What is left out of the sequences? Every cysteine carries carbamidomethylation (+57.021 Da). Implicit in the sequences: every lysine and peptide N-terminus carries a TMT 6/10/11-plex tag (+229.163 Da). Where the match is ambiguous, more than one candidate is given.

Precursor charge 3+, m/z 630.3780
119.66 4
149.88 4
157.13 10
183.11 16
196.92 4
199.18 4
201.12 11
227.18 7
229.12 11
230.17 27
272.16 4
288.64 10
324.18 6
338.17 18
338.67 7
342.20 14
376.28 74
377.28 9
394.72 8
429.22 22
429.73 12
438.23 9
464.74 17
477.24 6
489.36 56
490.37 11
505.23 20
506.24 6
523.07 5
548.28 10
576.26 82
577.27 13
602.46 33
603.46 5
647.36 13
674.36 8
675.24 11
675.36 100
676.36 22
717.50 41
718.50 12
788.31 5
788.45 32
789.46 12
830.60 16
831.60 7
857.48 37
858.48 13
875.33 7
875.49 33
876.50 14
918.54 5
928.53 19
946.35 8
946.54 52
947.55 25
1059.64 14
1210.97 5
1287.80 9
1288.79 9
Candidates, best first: {"DCAVLSAILDLIK": "99%"}
Elemental formula: C79[13C]8H151N17[15N]2O24S
Monoisotopic mass: 1888.1109 Da
Error: +0.7 ppm
Bonds covered: 11 of 12
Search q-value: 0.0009
Protein: ATP-dependent DNA/RNA helicase DHX36 (Dhx36, Q8VHK9)
Organism: Mus musculus
Residues whose order the peaks leave open: D1-C2
Annotated peaks: 288.64 b3^2+ | 338.17 b4^2+ | 376.28 y1 | 377.28 y1 isotope | 394.72 b5^2+ | 429.22 b6-H2O^2+ | 438.23 b6^2+ | 464.74 b7-H2O^2+ | 477.24 a2 | 489.36 y2 | 490.37 y2 isotope | 505.23 b2 | 506.24 b2 isotope | 548.28 a3 | 576.26 b3 | 577.27 b3 isotope | 602.46 y3 | 603.46 y3 isotope | 647.36 a4 | 675.36 b4 | 676.36 b4 isotope | 717.50 y4 | 718.50 y4 isotope | 788.45 b5 | 789.46 b5 isotope | 830.60 y5 | 831.60 y5 isotope | 857.48 b6-H2O | 858.48 b6-H2O isotope | 875.49 b6 | 876.50 b6 isotope | 918.54 a7 | 928.53 b7-H2O | 946.54 b7 | 947.55 b7 isotope | 1059.64 b8 | 1287.80 b10 | 1288.79 b10 isotope

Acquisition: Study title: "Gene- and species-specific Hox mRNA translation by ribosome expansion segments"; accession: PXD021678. Species of origin: Mus musculus. Sample details: strain: FVB; material: embryo lysate; time: embryonic day 11.5; extract: 4xS1m aptamer RNA pulldown, RNase A eluate. Protein digestion was performed with trypsin. Fragmentation was carried out by HCD, with LTQ Orbitrap Elite as the instrument. Low-resolution MS/MS; allow 0.5 m/z on fragment masses.